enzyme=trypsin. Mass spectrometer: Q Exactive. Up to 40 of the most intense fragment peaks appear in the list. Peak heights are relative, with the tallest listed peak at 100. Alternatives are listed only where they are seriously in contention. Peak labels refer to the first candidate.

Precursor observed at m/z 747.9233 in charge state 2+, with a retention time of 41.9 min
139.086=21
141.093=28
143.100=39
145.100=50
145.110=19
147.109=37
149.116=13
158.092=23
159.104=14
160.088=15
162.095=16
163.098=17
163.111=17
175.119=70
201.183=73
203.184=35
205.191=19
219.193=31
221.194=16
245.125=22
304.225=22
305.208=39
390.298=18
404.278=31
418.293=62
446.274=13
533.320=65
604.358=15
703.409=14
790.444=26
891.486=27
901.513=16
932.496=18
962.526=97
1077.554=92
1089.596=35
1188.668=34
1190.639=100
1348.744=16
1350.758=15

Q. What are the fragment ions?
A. y1-NH3 at 158.09, y1 at 175.12, y2-NH3 at 245.13, a1 at 390.30, b1 at 418.29, y4 at 446.27, b2 at 533.32, b3 at 604.36, y7 at 703.41, y8 at 790.44, y9 at 891.49, b7-H2O at 932.50, y10 at 962.53, y11 at 1077.55

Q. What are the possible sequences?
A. [iTRAQ8plex]-IDATSASVLASR, 0.99